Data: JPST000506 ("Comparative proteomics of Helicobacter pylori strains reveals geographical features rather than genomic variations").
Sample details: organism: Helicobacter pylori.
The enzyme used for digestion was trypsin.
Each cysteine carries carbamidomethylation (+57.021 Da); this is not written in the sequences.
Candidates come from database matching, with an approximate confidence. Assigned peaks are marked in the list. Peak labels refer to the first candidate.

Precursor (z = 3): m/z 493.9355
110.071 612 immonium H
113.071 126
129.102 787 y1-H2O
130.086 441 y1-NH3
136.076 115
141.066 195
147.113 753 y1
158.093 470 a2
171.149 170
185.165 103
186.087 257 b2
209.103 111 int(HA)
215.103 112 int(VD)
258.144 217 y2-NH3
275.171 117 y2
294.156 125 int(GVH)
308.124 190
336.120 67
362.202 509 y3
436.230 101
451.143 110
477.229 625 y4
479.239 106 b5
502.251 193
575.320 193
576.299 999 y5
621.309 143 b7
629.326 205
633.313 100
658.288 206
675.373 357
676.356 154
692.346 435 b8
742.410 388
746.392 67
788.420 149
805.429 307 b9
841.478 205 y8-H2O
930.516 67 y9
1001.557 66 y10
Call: NAGVHAAALVVDSQK - 99%
Chemical formula: C63H106N20O21
Calculated mass: 1478.7841 Da
Precursor mass error: +0.4 ppm
Explained intensity: 70%
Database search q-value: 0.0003
Protein: DNA polymerase III subunit alpha (dnaE, P56157)
Organism: Helicobacter pylori
Order not shown by the fragments: N1-A2, G3-H5